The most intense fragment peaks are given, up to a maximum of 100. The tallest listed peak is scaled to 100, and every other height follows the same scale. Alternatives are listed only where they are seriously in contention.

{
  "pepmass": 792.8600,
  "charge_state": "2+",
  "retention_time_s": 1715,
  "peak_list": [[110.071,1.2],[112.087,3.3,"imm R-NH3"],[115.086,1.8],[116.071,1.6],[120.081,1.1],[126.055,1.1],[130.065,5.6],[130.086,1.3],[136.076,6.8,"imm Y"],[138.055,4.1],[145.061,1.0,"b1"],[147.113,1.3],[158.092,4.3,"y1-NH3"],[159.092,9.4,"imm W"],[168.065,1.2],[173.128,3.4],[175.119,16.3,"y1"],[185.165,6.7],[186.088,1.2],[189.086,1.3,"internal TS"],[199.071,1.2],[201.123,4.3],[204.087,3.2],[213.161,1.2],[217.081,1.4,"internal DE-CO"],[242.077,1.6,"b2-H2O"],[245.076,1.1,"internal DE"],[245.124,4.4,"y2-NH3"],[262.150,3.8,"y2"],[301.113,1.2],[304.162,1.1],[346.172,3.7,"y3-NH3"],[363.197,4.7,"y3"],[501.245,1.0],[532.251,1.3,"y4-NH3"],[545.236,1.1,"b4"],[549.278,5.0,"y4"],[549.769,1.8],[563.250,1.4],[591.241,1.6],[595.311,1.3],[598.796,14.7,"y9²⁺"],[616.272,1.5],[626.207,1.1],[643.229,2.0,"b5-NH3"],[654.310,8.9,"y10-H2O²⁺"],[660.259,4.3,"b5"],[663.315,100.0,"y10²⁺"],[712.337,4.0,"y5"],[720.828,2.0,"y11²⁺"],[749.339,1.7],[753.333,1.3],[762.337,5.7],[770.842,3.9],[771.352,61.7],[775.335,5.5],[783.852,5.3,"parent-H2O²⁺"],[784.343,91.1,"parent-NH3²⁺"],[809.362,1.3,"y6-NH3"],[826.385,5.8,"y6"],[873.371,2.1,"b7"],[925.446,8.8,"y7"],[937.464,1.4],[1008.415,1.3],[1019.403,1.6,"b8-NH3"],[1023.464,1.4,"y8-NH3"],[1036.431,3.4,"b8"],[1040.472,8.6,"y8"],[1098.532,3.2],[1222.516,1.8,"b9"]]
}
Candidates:
1. (carb)-TDERDVNYWTSR (almost certain, 99%)
PTMs: carbamylation on the N-terminus | Elemental formula: C66H97N21O25 | Calculated mass: 1583.6964 Da | Precursor error: +5.7 ppm | Share of listed intensity explained: 71% | Bond coverage: 11 of 11 | From protein: Hepatitis A virus cellular receptor 2 (HAVCR2, Q8TDQ0) | Residues: 70-81 | Precursor neutral mass: 1583.705 Da

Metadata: Sample species: Homo sapiens. The sample: material: urine; clinical group: healthy; extract: protein fraction (ultrafiltration retentate, digested); fraction: fraction 3-5; method: LC-MS/MS, Q Exactive. Fragmentation = HCD.